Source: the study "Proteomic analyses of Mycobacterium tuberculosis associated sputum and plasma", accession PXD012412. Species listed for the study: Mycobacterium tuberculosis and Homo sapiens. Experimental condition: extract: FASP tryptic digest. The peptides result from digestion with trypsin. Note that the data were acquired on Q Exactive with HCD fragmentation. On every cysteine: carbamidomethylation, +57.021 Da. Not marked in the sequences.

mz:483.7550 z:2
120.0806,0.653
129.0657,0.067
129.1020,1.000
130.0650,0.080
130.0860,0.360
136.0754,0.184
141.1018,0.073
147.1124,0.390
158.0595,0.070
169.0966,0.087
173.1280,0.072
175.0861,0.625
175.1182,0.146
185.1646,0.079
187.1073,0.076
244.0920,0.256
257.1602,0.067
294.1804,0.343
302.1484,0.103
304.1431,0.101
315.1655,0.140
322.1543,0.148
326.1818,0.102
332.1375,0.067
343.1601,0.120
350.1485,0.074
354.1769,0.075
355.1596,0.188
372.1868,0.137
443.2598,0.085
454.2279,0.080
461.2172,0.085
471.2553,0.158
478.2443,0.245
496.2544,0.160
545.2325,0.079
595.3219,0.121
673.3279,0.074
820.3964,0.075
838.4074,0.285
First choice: KGADVW[Oxidation]FK
Reliability: highly likely, 90%
Competing matches: n/a
Modified residues: oxidation on W6
Precursor error: -1.7 ppm
Matched intensity: 73%
Cleavages seen: 6 of 7
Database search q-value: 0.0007
Source protein: Protein S100-A8 (S100A8, P05109)
Location: 49-56
Protein's organism: Homo sapiens
Neutral mass: 965.495 Da
Order taken from the database: G2-A3
Assignments: immonium F = 120.0806 | int(GA) = 129.0657 | y1-H2O = 129.1020 | y1-NH3 = 130.0860 | y1 = 147.1124 | b2-NH3 = 169.0966 | int(GAD) = 244.0920 | b3 = 257.1602 | y2 = 294.1804 | int(VW[Oxidation]) = 302.1484 | int(W[Oxidation]F-CO) = 322.1543 | int(GADV) = 343.1601 | int(W[Oxidation]F) = 350.1485 | b4-H2O = 354.1769 | b4-NH3 = 355.1596 | b4 = 372.1868 | a5 = 443.2598 | b5-NH3 = 454.2279 | b5 = 471.2553 | y3-H2O = 478.2443 | y3 = 496.2544 | y4 = 595.3219 | b6 = 673.3279 | b7 = 820.3964 | y7 = 838.4074